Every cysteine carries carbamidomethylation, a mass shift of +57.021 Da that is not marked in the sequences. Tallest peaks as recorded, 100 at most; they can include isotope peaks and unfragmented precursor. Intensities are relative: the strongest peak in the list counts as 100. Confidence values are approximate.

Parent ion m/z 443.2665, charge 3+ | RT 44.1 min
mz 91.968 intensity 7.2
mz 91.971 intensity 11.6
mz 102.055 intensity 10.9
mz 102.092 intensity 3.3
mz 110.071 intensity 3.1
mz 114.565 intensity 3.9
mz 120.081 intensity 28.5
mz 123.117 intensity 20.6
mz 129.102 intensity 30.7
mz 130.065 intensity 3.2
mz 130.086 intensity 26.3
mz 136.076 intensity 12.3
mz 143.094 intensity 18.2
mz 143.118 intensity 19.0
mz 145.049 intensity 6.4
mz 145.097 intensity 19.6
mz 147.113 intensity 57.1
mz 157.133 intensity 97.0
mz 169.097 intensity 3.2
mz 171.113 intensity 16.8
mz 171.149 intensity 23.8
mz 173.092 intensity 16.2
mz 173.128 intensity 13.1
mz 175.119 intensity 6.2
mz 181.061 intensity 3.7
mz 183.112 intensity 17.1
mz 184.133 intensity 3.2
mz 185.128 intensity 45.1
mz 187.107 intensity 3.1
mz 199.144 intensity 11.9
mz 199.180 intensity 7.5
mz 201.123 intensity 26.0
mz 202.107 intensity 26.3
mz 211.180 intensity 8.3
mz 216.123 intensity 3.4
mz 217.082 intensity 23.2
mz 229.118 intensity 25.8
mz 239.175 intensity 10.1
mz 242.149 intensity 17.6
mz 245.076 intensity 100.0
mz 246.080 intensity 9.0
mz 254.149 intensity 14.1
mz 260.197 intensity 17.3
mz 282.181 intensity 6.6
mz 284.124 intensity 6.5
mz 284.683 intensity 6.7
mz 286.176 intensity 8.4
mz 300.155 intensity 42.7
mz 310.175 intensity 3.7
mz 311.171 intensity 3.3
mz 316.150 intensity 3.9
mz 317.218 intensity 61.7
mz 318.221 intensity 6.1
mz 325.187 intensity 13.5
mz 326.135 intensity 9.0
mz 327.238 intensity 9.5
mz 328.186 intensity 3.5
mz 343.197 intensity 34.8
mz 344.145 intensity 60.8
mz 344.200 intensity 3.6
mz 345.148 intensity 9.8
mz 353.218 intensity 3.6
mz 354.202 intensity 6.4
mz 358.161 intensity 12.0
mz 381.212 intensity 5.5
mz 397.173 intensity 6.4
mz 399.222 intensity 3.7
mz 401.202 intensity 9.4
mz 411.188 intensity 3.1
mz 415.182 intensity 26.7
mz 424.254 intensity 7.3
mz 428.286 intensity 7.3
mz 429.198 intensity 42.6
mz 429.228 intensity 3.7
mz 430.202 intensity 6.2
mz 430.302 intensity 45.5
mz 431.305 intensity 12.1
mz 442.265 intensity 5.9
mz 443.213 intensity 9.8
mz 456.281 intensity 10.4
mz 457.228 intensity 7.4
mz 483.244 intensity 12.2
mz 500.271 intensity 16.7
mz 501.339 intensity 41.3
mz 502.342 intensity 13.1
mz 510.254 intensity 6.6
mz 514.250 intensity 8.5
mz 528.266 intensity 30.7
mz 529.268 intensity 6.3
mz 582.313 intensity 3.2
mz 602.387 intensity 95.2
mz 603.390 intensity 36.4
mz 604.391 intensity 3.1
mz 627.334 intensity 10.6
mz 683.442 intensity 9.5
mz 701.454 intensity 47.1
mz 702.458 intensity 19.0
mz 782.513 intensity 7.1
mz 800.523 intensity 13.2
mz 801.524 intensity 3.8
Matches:
1. ALN[+0.9840]EVVVTALGIK, probability 0.99
Modified residues: deamidation on N3 | Monoisotopic mass: 1326.7759 Da | Intensity explained: 79% | Cleavages seen: 11 of 12 | Precursor neutral mass: 1326.778 Da
Peak assignments: immonium E (102.055), y1-H2O (129.102), y1-NH3 (130.086), LG-CO internal (143.118), TA-CO internal (145.097), y1 (147.113), a2 (157.133), LG internal (171.113), VV-CO internal (171.149), TA internal (173.092), VT-CO internal (173.128), VT-H2O internal (183.112), b2 (185.128), VV internal (199.144), VT internal (201.123), N[+0.9840]E-CO internal (217.082), LN[+0.9840] internal (229.118), ALG internal (242.149), N[+0.9840]E internal (245.076), N[+0.9840]E internal iso1 (246.080), y2 (260.197), TAL internal (286.176), b3 (300.155), EVV-H2O internal (310.175), y3 (317.218), y3 iso1 (318.221), N[+0.9840]EV-H2O internal (326.135), EVV internal (328.186), TALG internal (343.197), N[+0.9840]EV internal (344.145), TALG internal iso1 (344.200), N[+0.9840]EV internal iso1 (345.148), LN[+0.9840]E internal (358.161), a4 (401.202), b4-H2O (411.188), b4 (429.198), b4 iso1 (430.202), y4 (430.302), y4 iso1 (431.305), N[+0.9840]EVV internal (443.213), LN[+0.9840]EV internal (457.228), a5 (500.271), y5 (501.339), y5 iso1 (502.342), b5-H2O (510.254), b5 (528.266), b5 iso1 (529.268), y6 (602.387), y6 iso1 (603.390), y6 iso2 (604.391), b6 (627.334), y7-H2O (683.442), y7 (701.454), y7 iso1 (702.458), y8-H2O (782.513), y8 (800.523), y8 iso1 (801.524)

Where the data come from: Protease: trypsin. Precursors were fragmented using HCD; instrument: Q Exactive.